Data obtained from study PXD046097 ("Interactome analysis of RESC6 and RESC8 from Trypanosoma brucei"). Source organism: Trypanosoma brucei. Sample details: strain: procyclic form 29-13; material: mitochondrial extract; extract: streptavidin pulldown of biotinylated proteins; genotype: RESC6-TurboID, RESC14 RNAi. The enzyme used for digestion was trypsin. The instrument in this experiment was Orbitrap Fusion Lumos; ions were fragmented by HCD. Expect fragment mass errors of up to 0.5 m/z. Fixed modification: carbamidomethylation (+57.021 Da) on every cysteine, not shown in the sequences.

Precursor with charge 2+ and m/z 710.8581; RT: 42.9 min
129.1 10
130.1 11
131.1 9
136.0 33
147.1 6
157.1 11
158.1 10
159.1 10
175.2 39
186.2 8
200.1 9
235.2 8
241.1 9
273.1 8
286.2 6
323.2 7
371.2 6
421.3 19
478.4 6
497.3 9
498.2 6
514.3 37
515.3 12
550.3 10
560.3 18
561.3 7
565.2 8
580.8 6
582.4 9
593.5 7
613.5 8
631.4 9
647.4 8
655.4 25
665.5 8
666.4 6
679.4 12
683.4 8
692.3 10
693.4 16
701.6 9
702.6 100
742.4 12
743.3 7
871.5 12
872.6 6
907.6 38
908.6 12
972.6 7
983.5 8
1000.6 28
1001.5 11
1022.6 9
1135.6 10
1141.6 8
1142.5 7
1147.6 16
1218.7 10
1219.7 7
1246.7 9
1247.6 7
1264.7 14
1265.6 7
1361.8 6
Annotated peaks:
y1 +R: 175.2
y3 +FV: 421.3
y4 +E: 550.3
y5 +E: 679.4
y7 +VE: 907.6
y8 +D: 1022.6
y9 +I: 1135.6
y10 +E: 1264.7
b2 +RE: 286.2
b4 +ID: 514.3
b5 +V: 613.5
b6 +E: 742.4
b7 +E: 871.5
b8 +E: 1000.6
b9 +F: 1147.6
b10 +V: 1246.7
y1-H2O: 157.1
b4-NH3: 497.3
b8-NH3: 983.5
a1: 129.1
a3: 371.2
a8: 972.6
b4+i: 515.3
b6+i: 743.3
b7+i: 872.6
y7+i: 908.6
b8+i: 1001.5
y10+i: 1265.6
What it could be:
1. REIDVEEEFVR (confident)
Monoisotopic mass: 1419.6994 Da
Precursor error: +1.6 ppm
Bond coverage: 10 of 10
From protein: Paraflagellar rod protein (Tb03.5L5.480, Q580U4)
Measured neutral mass: 1419.702 Da
Residues whose order the peaks leave open: none